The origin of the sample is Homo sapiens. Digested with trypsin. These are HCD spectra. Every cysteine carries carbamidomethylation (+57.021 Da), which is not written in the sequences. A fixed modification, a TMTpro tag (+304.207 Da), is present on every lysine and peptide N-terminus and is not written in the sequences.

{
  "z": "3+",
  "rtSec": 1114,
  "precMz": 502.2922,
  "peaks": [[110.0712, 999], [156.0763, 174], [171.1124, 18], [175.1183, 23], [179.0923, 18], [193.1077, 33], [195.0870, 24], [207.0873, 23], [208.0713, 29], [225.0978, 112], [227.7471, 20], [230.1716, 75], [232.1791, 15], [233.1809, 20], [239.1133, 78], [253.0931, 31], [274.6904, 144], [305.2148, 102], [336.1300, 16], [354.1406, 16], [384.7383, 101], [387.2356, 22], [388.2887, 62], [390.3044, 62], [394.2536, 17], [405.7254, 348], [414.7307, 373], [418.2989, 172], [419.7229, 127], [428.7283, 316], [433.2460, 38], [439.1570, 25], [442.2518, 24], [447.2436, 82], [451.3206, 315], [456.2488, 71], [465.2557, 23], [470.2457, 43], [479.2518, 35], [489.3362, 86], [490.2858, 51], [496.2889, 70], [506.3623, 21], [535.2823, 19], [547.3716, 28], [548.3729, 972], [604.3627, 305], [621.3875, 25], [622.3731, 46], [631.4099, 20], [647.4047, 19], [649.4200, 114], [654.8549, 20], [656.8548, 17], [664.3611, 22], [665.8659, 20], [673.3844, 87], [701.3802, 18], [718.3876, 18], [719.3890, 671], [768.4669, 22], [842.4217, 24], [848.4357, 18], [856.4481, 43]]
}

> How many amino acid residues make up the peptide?
Length: 8 residues.

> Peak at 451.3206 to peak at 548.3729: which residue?
The distance between the peaks is 97.0523, which fits the residue mass of proline (P), 97.0528.

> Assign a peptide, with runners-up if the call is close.
VDEAHTPK
How sure: fairly confident, 95%

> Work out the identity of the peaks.
110.0712 imm(H); 239.1133 HT internal; 274.6904 y2++; 305.2148 whole tag; 384.7383 y4-H2O++; 419.7229 b5-H2O++; 428.7283 b5++; 451.3206 y1; 470.2457 b6-H2O++; 479.2518 b6++; 496.2889 precursor-H2O+++; 548.3729 y2; 631.4099 y3-H2O; 649.4200 y3; 701.3802 b4-H2O; 719.3890 b4; 768.4669 y4-H2O; 856.4481 b5